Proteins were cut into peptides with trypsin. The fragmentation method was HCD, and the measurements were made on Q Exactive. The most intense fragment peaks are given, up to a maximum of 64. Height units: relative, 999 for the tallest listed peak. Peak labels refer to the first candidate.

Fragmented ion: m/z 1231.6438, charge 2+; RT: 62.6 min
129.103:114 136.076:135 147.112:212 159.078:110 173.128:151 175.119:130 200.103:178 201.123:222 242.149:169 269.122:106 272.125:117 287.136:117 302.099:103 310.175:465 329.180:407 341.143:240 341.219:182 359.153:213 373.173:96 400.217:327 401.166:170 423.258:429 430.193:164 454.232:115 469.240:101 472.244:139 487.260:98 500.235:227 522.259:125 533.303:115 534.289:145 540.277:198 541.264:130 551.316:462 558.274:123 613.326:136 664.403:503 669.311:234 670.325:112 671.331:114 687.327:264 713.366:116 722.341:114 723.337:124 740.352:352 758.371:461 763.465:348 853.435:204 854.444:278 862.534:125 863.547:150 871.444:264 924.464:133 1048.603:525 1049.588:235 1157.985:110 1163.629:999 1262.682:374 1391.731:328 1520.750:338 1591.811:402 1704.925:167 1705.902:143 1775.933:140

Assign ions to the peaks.
- y1-18, 129.103
- imm. Y, 136.076
- y1, 147.112
- a2, 173.128
- internal QA, 200.103
- b2, 201.123
- internal LQ, 242.149
- internal QAS-18, 269.122
- internal AEA, 272.125
- internal QAS, 287.136
- internal N(+0.98)GE, 302.099
- y2, 310.175
- b3, 329.180
- internal VLQ, 341.219
- internal ASAE, 359.153
- b4, 400.217
- internal EVN(+0.98)G, 401.166
- y3, 423.258
- b5-18, 469.240
- y4-18, 533.303
- y4-17, 534.289
- b6-18, 540.277
- b6-17, 541.264
- y4, 551.316
- y5, 664.403
- b7-18, 669.311
- b7, 687.327
- b8-18, 740.352
- b8, 758.371
- y6, 763.465
- b9-18, 853.435
- y7, 862.534
- b9, 871.444
- b10-18, 924.464
- y9, 1048.603
- y10, 1163.629
- y11, 1262.682
- y12, 1391.731
- y14, 1591.811
- y15, 1704.925
- y16, 1775.933

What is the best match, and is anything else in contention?
  SLQASAEALAEEVN(+0.98)GEVVLQLYK, firm

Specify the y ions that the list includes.
y1, y2, y3, y4, y5, y6, y7, y9, y10, y11, y12, y14, y15 and y16.

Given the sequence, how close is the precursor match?
theoretical_mz=1231.6367; error=+5.8 ppm.